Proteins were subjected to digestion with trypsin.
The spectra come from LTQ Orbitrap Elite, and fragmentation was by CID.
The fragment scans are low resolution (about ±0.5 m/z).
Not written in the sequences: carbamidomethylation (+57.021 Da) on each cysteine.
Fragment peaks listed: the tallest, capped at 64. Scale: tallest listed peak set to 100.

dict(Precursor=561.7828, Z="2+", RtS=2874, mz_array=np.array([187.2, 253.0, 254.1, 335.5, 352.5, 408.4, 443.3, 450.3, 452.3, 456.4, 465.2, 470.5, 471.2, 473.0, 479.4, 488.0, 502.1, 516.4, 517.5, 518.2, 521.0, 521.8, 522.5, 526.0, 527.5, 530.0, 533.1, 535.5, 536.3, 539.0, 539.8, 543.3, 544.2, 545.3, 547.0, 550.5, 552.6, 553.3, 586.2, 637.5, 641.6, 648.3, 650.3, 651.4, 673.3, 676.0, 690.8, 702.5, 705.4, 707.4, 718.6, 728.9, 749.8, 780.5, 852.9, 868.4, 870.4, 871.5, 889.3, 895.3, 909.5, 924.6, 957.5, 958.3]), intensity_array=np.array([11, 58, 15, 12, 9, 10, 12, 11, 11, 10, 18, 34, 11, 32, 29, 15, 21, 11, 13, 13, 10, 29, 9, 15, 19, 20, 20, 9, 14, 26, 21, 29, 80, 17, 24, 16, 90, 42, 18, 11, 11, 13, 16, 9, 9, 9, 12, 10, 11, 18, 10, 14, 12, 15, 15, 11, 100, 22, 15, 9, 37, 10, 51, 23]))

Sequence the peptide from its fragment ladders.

The 2+ precursor at m/z 561.7828 corresponds to a neutral mass of 1121.551 Da.

The y ladder begins at 19.018 (water plus a proton) and is read from the C-terminus:
y2 253.0: +234.0 = a mass that would fit A + Y, or F + S, or H + P, or M(+15.99) + S
y4 473.0: +220.0 = a mass that would fit G + Y
y5 586.2: +113.2 = L/I
y6 673.3: +87.1 = S
y8 909.5: +236.2 = a mass that would fit H + V
MH+ exceeds the last y ion by 213.1, corresponding to a mass that would fit G + R, or N + V

Series: b; read from: N-terminus; start: a proton (1.007):
b? 450.3: +449.3 = a stretch that the mass alone does not identify
b? 650.3: +200.0 = a mass that would fit A + E, or L/I + S, or T + V
b? 707.4: +57.1 = G
b? 870.4: +163.0 = Y
b? 957.5: +87.1 = S
Between the last b ion and the whole peptide (MH+ - H2O): 147.0 = F

Reading, N- to C-terminus: <213.1><236.2>SLGYSF (unresolved stretches are given as masses). L is written for L/I.

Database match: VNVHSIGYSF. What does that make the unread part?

213.1 = VN (calculated 213.111)
236.2 = VH (calculated 236.127)
Its calculated mass is 1121.551 Da, and the precursor gives 1121.551.

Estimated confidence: 0.99
Annotated peaks: 253.0 [y2], 450.3 [b4], 473.0 [y4], 552.6 [p-H2O^2], 586.2 [y5], 650.3 [b6], 673.3 [y6], 707.4 [b7], 870.4 [b8], 871.5 [b8 M+1], 909.5 [y8], 957.5 [b9], 958.3 [b9 M+1]